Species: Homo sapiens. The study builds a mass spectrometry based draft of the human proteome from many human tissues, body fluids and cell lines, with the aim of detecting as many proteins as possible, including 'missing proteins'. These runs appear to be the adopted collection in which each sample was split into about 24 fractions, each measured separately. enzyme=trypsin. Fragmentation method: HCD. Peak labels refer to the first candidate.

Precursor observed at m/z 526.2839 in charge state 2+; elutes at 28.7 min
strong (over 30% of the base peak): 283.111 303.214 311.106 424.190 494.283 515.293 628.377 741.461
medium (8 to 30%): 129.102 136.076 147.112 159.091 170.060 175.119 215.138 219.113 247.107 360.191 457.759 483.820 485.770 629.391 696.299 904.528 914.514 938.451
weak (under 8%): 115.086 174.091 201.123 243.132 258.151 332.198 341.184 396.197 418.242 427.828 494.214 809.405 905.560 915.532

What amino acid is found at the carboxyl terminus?
Residue: arginine (R).

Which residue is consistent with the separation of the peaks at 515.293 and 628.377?
A residue mass of 113.084, that of leucine or isoleucine (L/I), matches the observed gap of 113.084.

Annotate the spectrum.
y1 +R 175.12 | y2 +K 303.21 | y3 +D 418.24 | y4 +P 515.29 | y4²⁺ 258.15 | y5 +L 628.38 | y6 +L 741.46 | y7 +Y 904.53 | b2 +M(+15.99)Y 311.11 | b3 +L 424.19 | b2-CH4SO 247.11 | b3-CH4SO 360.19 | a2 283.11 | a3 396.20 | p-CH4SO²⁺ 494.28 | internal PDK 341.18 | imm. Y 136.08

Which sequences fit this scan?
M(+15.99)YLLPDKR [85%]; something else [15%]